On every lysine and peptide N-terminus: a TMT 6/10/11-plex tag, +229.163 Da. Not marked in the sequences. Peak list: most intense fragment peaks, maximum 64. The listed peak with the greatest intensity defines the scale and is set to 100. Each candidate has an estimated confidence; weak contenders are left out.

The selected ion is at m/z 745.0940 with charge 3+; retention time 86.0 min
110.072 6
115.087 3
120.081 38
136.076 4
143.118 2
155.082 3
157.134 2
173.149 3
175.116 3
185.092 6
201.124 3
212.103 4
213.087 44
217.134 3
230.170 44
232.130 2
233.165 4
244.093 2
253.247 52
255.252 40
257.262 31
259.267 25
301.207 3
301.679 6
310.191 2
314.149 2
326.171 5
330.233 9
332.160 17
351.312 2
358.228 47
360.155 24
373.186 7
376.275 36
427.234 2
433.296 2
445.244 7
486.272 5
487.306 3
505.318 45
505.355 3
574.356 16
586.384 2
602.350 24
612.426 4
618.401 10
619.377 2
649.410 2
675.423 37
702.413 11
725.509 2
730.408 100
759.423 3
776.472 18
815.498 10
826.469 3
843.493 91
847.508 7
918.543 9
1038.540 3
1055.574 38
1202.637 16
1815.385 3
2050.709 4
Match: QPFQLPDFIAATGIEK, high, 99%
Chemical formula: C99[13C]8H167N21[15N]2O28
Theoretical neutral mass: 2232.2560 Da
Precursor error: +1.9 ppm
Matched intensity: 73%
Cleavages seen: 13 of 15
Measured neutral mass: 2232.260 Da
Stretches of unproven order: P2-F3, P6-D7
Peaks accounted for:
imm F: 120.08
PD-CO internal: 185.09
PD internal: 213.09
tag ion: 230.17
LPD internal: 326.17
a1: 330.23
b1: 358.23
PDF internal: 360.16
PFQ internal: 373.19
y1: 376.28
PFQL internal: 486.27
y2-H2O: 487.31
y2: 505.32
a3: 574.36
b3: 602.35
y3: 618.40
y4: 675.42
a4: 702.41
b4: 730.41
y5: 776.47
a5: 815.50
b5-NH3: 826.47
b5: 843.49
y6: 847.51
y7: 918.54
b7-NH3: 1038.54
b7: 1055.57
b8: 1202.64

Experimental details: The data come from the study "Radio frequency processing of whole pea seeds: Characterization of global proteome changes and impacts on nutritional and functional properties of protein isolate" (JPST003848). The sample was sourced from Lathyrus oleraceus subsp. oleraceus. Recorded for this sample: material: seed protein isolate. Enzyme: trypsin. Run on Q Exactive.